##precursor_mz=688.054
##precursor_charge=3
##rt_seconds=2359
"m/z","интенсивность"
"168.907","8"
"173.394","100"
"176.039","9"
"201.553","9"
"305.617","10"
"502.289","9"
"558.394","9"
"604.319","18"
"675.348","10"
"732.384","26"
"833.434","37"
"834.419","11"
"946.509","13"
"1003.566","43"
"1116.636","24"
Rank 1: LITHPGVDAVILTGAWATAR
Match confidence: strong
PTMs: none
Elemental formula: C94H152N26O26
Theoretical neutral mass: 2061.1371 Da
Explained intensity: 54%
Backbone bonds with an ion: 6 of 19
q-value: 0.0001
From protein: L-glutamate gamma-semialdehyde dehydrogenase (rocA1, A0A0D8FXG3)
Residues the ladder does not order: L1-V10, W16-R20
Assigned peaks:
* 604.319 = y5
* 675.348 = y6 +A
* 732.384 = y7 +G
* 833.434 = y8 +T
* 946.509 = y9 +L
* 1003.566 = b10
* 502.289 = b10++
* 1116.636 = b11 +I

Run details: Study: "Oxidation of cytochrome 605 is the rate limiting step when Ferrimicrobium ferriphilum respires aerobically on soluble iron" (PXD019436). The specimen is from Ferrimicrobium acidiphilum DSM 19497. Recorded for this sample: run type: fraction series; strain: DSM 19497; material: cells; fraction: basic reverse phase fraction 05. For digestion, trypsin was used. Measured on Orbitrap Fusion (HCD).